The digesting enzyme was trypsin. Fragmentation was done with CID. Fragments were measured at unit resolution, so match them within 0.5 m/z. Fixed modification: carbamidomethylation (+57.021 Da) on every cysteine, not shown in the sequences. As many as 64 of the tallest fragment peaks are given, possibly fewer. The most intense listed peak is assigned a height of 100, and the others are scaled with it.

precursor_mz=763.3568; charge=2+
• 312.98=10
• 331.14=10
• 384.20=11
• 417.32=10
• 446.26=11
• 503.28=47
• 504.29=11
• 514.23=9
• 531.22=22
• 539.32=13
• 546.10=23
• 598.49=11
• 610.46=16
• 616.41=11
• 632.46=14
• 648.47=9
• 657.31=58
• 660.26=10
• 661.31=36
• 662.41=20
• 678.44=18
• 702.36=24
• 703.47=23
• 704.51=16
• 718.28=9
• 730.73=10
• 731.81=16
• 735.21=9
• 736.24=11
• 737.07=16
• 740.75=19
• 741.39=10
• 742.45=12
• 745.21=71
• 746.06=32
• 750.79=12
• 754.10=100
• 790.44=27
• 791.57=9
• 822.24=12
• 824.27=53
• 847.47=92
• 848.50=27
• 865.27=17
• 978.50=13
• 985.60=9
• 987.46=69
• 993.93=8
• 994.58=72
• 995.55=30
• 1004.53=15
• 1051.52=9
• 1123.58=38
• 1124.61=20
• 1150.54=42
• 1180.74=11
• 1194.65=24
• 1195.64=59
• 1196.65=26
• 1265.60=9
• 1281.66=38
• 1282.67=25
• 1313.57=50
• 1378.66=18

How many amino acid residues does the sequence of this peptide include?
12 residues long.

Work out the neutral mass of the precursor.
It comes to 1524.699 Da, via (m/z − 1.00728) × 2.

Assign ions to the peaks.
754.10 prec-H2O(2+), 847.47 b6-H2O, 987.46 y8, 657.31 y10(2+), 824.27 y7, 1313.57 y10, 1150.54 y9, 661.31 y6, 848.50 b6-H2O M+1, 702.36 b5, 662.41 y6 M+1, 539.32 b4, 331.14 y6(2+), 417.32 y4

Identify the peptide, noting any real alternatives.
1. VIYYYYDEAGNR, probable, 90%

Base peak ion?
The peak at m/z 754.10 belongs to prec-H2O(2+), i.e. the whole peptide after loss of water.